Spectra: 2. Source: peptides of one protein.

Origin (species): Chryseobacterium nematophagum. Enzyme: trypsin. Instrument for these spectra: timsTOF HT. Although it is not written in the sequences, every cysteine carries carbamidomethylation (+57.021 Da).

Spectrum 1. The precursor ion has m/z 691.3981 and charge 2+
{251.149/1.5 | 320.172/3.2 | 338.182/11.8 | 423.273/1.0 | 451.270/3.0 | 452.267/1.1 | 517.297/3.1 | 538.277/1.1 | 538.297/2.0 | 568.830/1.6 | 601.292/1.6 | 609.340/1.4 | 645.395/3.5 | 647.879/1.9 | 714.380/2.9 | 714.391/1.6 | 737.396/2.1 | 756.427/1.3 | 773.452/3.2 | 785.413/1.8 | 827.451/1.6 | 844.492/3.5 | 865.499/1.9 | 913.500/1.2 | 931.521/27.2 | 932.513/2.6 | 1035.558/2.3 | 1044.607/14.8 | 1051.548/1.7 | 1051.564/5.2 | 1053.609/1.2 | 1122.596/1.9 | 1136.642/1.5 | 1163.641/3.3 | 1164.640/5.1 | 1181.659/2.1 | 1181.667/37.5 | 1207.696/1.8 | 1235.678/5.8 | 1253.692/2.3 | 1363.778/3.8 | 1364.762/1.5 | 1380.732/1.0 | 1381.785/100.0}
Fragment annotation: y5 = 517.297, y6 +K = 645.395, y7 +Q = 773.452, y8 +A = 844.492, y9 +S = 931.521, y10 +I = 1044.607, y11 +H = 1181.667, y12^2 +I = 647.879, b3 +SIH = 338.182, b4 +I = 451.270, b5 +S = 538.297, b6 +A = 609.340, b7 +Q = 737.396, b8 +K = 865.499, b10 +GE = 1051.548, b11 +I = 1164.640, b12 +A = 1235.678, y7-NH3 = 756.427, b3-H2O = 320.172, a4 = 423.273, a11 = 1136.642, precursor = 1381.785, int(IH) = 251.149
Best hit: SIHISAQKGEIAK
Match confidence: 99%
Alternative assignments: n/a

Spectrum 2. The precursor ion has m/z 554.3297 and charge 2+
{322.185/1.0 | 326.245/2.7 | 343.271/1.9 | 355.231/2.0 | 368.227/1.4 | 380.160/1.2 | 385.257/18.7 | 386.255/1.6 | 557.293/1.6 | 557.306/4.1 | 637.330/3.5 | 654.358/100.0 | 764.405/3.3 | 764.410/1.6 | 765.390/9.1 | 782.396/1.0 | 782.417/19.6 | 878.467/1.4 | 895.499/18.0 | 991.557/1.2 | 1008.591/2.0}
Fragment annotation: y3 +PLR = 385.257, y5 +GD = 557.306, y6 +P = 654.358, y7 +Q = 782.417, y8 +L = 895.499, y9 +L = 1008.591, b3 +VLL = 326.245, y3-NH3 = 368.227, y6-NH3 = 637.330, y7-H2O = 764.405, y7-NH3 = 765.390, y8-NH3 = 878.467, y9-NH3 = 991.557
Best hit: VLLQPGDPLR
Match confidence: 99%
Alternative assignments: n/a

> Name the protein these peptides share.
Uridine phosphorylase (deoD, A0A3M7TEY6).

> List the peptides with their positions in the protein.
SIHISAQKGEIAK (2-14), VLLQPGDPLR (15-24).

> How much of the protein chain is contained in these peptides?
Sequence coverage is 10% (23 of 236 residues).